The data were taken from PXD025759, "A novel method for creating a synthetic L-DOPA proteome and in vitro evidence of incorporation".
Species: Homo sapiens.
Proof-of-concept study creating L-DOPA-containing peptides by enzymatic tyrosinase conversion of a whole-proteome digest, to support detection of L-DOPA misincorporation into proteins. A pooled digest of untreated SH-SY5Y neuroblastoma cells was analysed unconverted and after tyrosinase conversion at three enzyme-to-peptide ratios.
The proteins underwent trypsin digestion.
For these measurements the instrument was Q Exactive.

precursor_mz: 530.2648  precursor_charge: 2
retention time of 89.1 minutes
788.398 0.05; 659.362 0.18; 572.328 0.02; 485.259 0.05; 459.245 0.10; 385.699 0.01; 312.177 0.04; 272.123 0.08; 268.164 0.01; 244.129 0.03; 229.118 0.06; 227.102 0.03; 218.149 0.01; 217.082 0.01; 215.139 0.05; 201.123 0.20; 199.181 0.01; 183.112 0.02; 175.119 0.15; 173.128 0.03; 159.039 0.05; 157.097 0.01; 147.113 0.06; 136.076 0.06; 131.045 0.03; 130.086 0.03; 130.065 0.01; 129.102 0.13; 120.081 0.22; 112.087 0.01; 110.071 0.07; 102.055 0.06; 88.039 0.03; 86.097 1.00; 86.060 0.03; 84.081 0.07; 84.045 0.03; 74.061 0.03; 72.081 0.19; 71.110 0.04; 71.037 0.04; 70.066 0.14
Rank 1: [Carbamyl]-DLESLFHR
Assignment confidence: 90%
Modifications: carbamylation on the N-terminus; Molecular formula: C46H70N14O15; Precursor error: +0.5 ppm; Explained intensity: 69%; Backbone bonds with an ion: 7 of 7; Species: Homo sapiens; Observed mass: 1058.515 Da; Order not shown by the fragments: none
Identified fragments: {"y1": 175.119, "y2": 312.177, "y3": 459.245, "y4": 572.328, "y5": 659.362, "y6": 788.398, "b1": 159.039, "b2": 272.123, "y6-H2O(2+)": 385.699, "a1": 131.045, "a2": 244.129, "int. SL-CO": 173.128, "int. SL-H2O": 183.112, "int. SL": 201.123, "int. ES": 217.082, "imm(E-H2O)": 84.045, "imm(L/I)": 86.097, "imm(D)": 88.039, "imm(E)": 102.055, "imm(H)": 110.071, "imm(R-NH3)": 112.087, "imm(F)": 120.081}